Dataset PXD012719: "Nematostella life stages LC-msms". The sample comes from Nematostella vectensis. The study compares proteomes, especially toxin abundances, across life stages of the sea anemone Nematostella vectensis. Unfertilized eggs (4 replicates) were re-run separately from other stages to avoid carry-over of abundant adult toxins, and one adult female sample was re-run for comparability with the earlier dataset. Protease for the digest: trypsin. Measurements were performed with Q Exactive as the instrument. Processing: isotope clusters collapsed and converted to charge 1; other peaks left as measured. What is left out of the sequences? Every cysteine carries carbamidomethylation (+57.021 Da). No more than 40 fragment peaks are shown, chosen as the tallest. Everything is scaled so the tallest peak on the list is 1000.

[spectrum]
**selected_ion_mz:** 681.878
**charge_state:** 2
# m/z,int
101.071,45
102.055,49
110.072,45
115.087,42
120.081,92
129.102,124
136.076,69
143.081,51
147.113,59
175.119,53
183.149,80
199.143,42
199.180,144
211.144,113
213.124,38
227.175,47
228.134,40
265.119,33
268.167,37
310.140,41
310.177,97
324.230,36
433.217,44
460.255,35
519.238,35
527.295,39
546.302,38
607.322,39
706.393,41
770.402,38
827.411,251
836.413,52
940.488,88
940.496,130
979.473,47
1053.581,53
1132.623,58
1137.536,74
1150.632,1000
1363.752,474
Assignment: [Acetyl]-AVPLLGSHLSNGR
Est. probability: 99%
PTMs: acetylation on the N-terminus; Explained intensity: 59%; Bond coverage: 8 of 12; Measured neutral mass: 1361.741 Da; Residues whose order the peaks leave open: A1-V2, S7-H8, S10-G12
Assignments:
| m/z | ion |
|---|---|
| 1150.632 | y11 |
| 827.411 | y8 |
| 199.180 | int. LL-CO |
| 940.496 | y9 |
| 211.144 | int. PL |
| 310.177 | b3 |
| 183.149 | int. PL-CO |
| 1132.623 | y11-H2O |
| 175.119 | y1 |
| 1053.581 | y10 |
| 227.175 | int. LL |
| 110.072 | immonium H |
| 433.217 | y4 |
| 527.295 | y10 2+ |
| 770.402 | y7 |
| 213.124 | b2 |
| 546.302 | y5 |
| 324.230 | int. PLL |